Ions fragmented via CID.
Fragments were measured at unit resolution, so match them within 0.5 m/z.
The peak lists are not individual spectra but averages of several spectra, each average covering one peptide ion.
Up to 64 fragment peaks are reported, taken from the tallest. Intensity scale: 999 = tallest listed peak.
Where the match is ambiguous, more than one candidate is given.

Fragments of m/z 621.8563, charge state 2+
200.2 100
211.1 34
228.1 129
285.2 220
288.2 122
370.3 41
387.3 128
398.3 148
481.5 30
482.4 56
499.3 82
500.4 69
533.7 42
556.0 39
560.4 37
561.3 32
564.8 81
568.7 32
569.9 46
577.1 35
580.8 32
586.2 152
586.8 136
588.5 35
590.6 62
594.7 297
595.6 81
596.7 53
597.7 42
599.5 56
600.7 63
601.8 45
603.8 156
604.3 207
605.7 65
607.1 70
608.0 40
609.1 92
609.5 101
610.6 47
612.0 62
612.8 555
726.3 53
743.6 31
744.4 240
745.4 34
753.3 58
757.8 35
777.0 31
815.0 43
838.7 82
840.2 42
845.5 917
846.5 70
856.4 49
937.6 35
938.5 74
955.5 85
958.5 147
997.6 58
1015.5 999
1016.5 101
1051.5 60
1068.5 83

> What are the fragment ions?
a2 (200.2) | b2-NH3 (211.1) | b2 (228.1) | b3 (285.2) | y2 (288.2) | y3 (387.3) | b4 (398.3) | b5 (499.3) | y10²⁺ (564.8) | parent-H2O²⁺ (612.8) | b7-NH3 (726.3) | y6 (744.4) | y6 M+1 (745.4) | y7 (845.5) | y7 M+1 (846.5) | b8 (856.4) | b9-H2O (937.6) | b9-NH3 (938.5) | b9 (955.5) | y8 (958.5) | y9-H2O (997.6) | y9 (1015.5) | y9 M+1 (1016.5) | b10-NH3 (1051.5) | b10 (1068.5)

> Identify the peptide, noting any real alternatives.
NLGLTDELVLR (99%)

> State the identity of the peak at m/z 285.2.
Peak m/z 285.2 -> b3: the first 3 residues (NLG), charge 1+.

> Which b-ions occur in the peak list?
b2, b3, b4, b5, b8, b9 and b10.